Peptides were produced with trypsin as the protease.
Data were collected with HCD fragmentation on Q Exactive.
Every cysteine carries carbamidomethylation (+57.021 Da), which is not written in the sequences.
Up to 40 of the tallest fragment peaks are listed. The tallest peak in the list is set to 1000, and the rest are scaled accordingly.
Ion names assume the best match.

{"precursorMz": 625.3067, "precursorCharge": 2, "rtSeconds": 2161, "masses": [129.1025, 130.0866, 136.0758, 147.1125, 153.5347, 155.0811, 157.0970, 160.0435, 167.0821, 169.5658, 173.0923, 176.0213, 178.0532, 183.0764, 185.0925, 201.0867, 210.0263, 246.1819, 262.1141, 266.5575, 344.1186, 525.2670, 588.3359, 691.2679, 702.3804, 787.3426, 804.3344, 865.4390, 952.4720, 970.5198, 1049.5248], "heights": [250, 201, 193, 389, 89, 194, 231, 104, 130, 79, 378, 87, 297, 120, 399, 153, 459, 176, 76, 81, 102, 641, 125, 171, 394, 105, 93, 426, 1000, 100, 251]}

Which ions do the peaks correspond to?
147.1125: y1 | 246.1819: y2 | 588.3359: y5 | 702.3804: y6 | 865.4390: y7 | 952.4720: y8 | 1049.5248: y9 | 525.2670: y9(2+) | 201.0867: b2 | 129.1025: y1-H2O | 130.0866: y1-NH3 | 183.0764: b2-H2O | 173.0923: a2 | 157.0970: internal PS-CO | 167.0821: internal PS-H2O | 185.0925: internal PS | 344.1186: internal NND | 691.2679: internal PSYNND | 136.0758: Imm-Y

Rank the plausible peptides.
EAPSYNNDLVK
Assignment confidence: confident

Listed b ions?
b2.

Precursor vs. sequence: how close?
Theory gives m/z 625.3066; the error is then +0.2 ppm.